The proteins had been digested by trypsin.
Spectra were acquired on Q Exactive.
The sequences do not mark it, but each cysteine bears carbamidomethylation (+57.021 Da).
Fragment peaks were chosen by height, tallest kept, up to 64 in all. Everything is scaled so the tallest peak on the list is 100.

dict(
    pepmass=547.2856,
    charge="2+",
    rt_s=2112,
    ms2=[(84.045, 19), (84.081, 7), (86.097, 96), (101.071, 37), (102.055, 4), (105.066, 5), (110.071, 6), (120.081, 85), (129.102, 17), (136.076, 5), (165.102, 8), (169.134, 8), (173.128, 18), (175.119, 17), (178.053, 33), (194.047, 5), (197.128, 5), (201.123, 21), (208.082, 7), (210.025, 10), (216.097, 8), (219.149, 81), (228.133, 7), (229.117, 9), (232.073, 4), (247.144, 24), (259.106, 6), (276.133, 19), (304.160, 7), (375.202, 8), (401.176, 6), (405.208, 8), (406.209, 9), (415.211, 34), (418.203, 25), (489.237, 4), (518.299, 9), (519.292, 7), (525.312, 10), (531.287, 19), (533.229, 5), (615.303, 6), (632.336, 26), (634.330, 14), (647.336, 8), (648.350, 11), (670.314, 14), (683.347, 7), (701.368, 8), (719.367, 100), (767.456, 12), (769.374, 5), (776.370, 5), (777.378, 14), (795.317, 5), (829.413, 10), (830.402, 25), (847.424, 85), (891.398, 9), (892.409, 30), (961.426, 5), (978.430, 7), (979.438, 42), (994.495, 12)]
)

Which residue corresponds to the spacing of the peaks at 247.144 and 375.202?
A residue mass of 128.059, that of glutamine (Q), matches the observed gap of 128.058.

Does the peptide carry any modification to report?
No modification to report.

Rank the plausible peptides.
VFQSTINRE
Conf.: 99%

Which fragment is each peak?
84.045 -> E-18 immonium, 86.097 -> L/I immonium, 101.071 -> Q immonium, 102.055 -> E immonium, 120.081 -> F immonium, 216.097 -> internal QS, 219.149 -> a_2, 228.133 -> internal IN, 247.144 -> b_2, 276.133 -> internal FQ, 304.160 -> y_2, 375.202 -> b_3, 401.176 -> y_3-17, 415.211 -> y_7-18^2, 418.203 -> y_3, 489.237 -> y_8-17^2, 531.287 -> y_4, 615.303 -> y_5-17, 632.336 -> y_5, 719.367 -> y_6, 829.413 -> y_7-18, 830.402 -> y_7-17, 847.424 -> y_7, 994.495 -> y_8